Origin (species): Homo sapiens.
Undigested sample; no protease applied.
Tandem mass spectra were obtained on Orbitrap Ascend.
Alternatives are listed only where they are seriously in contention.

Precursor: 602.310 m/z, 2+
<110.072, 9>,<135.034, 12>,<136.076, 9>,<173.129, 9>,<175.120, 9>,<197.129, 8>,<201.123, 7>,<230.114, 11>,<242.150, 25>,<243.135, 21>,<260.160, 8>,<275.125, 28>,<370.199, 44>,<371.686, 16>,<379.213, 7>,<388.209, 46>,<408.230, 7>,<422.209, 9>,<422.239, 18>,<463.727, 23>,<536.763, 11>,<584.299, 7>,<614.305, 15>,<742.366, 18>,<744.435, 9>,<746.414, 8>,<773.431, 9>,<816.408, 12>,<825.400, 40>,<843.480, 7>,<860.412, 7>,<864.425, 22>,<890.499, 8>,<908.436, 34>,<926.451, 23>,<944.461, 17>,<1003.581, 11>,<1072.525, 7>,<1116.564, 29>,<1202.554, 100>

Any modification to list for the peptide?
No, there is none to report.

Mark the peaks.
- imm H, 110.072
- internal-QT, 230.114
- y2-H2O, 242.150
- y2-NH3, 243.135
- y2, 260.160
- b2, 275.125
- b3-H2O, 370.199
- b6^2, 371.686
- b3, 388.209
- b7^2, 422.209
- b8-H2O^2, 463.727
- b9^2, 536.763
- b5, 614.305
- b6, 742.366
- y7, 816.408
- b7-H2O, 825.400
- b8-H2O, 926.451
- b8, 944.461
- b9, 1072.525

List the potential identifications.
HHIPEQTTQL (prob. 0.99)